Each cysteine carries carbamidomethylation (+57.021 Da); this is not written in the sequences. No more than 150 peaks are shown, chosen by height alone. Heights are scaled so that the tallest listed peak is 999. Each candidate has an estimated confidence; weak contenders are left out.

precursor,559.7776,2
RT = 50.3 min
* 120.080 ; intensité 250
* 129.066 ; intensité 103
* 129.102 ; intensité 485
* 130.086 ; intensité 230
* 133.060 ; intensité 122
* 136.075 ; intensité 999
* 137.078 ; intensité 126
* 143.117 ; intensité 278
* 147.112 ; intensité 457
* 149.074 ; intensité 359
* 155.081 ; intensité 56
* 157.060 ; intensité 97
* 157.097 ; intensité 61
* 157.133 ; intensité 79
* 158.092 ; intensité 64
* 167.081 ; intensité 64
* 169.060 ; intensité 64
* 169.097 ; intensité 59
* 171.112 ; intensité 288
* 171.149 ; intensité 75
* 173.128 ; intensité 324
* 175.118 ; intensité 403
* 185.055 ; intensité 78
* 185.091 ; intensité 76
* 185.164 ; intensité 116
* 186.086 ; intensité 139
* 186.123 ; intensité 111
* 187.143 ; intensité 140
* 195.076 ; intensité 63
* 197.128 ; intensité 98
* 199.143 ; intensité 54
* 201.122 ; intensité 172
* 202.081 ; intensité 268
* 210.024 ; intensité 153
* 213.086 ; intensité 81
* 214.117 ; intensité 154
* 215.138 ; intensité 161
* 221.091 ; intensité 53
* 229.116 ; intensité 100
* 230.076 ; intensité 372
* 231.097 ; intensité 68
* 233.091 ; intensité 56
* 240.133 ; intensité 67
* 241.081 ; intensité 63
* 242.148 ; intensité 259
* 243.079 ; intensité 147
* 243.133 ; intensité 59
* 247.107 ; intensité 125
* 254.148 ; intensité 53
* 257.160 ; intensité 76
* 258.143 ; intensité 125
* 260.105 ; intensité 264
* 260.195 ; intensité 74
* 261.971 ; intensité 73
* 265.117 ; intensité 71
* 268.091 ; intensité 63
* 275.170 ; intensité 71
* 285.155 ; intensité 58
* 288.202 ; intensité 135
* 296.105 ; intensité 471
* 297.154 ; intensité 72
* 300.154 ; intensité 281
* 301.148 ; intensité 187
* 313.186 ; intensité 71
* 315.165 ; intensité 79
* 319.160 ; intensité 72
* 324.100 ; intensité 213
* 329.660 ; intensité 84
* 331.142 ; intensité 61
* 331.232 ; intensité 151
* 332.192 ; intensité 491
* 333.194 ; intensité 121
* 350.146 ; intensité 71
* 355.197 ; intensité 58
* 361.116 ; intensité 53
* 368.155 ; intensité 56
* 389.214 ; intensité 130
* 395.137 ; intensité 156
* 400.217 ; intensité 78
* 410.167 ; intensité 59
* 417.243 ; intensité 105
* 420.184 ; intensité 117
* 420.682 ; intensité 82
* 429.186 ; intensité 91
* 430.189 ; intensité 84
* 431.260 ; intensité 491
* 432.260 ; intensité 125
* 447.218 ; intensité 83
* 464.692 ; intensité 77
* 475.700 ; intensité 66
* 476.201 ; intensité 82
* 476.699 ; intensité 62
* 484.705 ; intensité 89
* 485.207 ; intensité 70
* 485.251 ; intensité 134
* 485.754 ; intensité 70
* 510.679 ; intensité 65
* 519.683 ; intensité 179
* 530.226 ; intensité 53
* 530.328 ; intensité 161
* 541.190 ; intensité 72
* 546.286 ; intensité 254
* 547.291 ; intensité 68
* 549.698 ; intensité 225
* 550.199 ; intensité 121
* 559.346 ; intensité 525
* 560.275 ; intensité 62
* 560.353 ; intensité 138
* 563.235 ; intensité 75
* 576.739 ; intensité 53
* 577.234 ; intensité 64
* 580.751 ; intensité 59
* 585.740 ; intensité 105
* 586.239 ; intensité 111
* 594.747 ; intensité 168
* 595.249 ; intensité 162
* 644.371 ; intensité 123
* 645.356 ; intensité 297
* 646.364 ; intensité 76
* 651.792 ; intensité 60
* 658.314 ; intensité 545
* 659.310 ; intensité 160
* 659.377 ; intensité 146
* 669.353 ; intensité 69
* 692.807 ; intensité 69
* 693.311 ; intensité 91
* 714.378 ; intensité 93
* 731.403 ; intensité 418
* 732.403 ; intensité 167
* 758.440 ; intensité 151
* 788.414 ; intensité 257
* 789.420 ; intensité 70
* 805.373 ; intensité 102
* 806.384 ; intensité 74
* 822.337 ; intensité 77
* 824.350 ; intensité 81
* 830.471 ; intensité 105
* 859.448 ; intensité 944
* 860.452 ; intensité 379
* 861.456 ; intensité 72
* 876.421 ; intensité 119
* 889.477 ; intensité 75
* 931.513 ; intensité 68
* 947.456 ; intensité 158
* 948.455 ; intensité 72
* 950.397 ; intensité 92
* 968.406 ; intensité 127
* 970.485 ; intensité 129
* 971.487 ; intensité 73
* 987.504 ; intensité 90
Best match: MQAEIEELR
How sure: confident, 99%
Alternatives: none close
PTMs: none | Formula: C46H79N13O17S | Theoretical neutral mass: 1117.5438 Da | Error: -2.8 ppm | Explained intensity: 17% | Backbone bonds with an ion: 7 of 8 | Source protein: Myosin-4 (Myh4, Q5SX39) | Precursor neutral mass: 1117.541 Da | Specificity: one end was not made by the enzyme
What each peak is: 859.448 = y7; 175.118 = y1; 860.452 = y7 isotope; 260.105 = b2; 788.414 = y6; 546.286 = y4; 243.079 = b2-NH3; 288.202 = y2; 485.251 = y8-H2O²⁺; 970.485 = y8-NH3; 417.243 = y3; 987.504 = y8; 400.217 = y3-NH3; 971.487 = y8-NH3 isotope; 861.456 = y7 2nd isotope; 485.754 = y8-H2O²⁺ isotope; 789.420 = y6 isotope; 547.291 = y4 isotope; 158.092 = y1-NH3; 331.142 = b3

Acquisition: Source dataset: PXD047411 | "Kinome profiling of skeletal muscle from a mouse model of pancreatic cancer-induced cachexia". The sample material stems from Mus musculus. Sample conditions: strain: C57BL/6J; material: quadriceps muscle; extract: multiplexed kinase inhibitor bead enrichment. Proteins were cut into peptides with trypsin. Spectra were recorded on Q Exactive HF using HCD fragmentation.